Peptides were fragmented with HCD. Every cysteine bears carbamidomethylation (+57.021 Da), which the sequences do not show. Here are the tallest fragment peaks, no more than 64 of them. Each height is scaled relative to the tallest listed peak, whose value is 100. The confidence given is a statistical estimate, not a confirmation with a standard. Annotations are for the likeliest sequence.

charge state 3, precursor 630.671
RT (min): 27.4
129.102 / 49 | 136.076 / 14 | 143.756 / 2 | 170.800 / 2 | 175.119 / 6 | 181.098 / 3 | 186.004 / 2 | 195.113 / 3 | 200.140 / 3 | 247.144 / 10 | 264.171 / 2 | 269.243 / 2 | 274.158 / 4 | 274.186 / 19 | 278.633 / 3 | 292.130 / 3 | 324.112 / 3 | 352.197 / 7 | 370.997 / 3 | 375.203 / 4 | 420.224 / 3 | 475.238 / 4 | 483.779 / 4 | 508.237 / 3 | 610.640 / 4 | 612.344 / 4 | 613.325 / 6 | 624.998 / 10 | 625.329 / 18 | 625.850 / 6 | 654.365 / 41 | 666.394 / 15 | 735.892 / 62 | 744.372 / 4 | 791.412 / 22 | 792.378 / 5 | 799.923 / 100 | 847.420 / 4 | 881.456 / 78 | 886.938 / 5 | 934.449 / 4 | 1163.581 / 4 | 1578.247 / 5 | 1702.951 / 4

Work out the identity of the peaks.
y1 +R 175.119 | y6 666.394 | y9++ +SGR 483.779 | y12++ +GLN 625.850 | y13++ +G 654.365 | y14++ +Y 735.892 | y15++ +Q 799.923 | y16++ +Y 881.456 | b3 +KYQ 420.224 | y3-NH3 352.197 | y15-NH3++ 791.412 | b2-H2O 274.158 | a2 264.171 | precursor-NH3+++ 624.998 | int PP 195.113 | int YQ 292.130 | immonium Y 136.076 | precursor-NH3+++ iso1 625.329

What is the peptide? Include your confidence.
KYQYGGLNSGRPVTPPR
Certainty: 0.99

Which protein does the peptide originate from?
Serine/threonine-protein phosphatase PP1-beta catalytic subunit (PPP1CB, P62140), residues 303 to 319.

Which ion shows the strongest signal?
At m/z 799.923 the ion is y15++, which denotes the last 15 residues (QYGGLNSGRPVTPPR), charge 2+.

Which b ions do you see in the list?
b3.

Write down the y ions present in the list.
y1, y6, y9, y12, y13, y14, y15 and y16.